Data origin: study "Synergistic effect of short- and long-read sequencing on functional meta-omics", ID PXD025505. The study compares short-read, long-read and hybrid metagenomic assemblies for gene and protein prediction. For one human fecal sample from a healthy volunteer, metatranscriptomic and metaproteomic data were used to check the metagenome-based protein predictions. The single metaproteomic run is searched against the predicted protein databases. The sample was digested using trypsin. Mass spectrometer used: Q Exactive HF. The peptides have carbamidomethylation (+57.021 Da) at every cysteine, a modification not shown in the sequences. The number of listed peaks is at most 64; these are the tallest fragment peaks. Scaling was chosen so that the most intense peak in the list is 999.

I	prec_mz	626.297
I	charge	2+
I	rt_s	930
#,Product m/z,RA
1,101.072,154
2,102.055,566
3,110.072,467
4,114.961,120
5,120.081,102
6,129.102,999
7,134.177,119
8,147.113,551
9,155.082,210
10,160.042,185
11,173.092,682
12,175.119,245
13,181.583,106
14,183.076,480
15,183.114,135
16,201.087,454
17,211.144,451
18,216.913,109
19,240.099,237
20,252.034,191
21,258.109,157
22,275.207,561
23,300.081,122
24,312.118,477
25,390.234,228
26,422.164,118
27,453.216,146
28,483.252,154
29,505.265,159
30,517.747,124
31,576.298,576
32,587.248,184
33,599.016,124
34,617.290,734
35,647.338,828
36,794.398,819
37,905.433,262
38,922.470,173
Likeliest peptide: EAEQFAADDKK
Match confidence: very high, 99%
Competing matches: n/a
Modifications: none | Monoisotopic mass: 1250.5779 Da | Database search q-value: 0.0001 | Measured neutral mass: 1250.579 Da
Fragment annotation:
147.113 → y1
275.207 → y2
390.234 → y3
505.265 → y4
576.298 → y5
647.338 → y6
794.398 → y7
922.470 → y8
201.087 → b2
129.102 → y1-H2O
905.433 → y8-NH3
453.216 → y8-NH3 2+
517.747 → y9-NH3 2+
183.076 → b2-H2O
312.118 → b3-H2O
587.248 → b5-H2O
102.055 → a1
173.092 → a2
617.290 → prec-H2O 2+
240.099 → int. EQ-H2O
258.109 → int. EQ
101.072 → imm Q
120.081 → imm F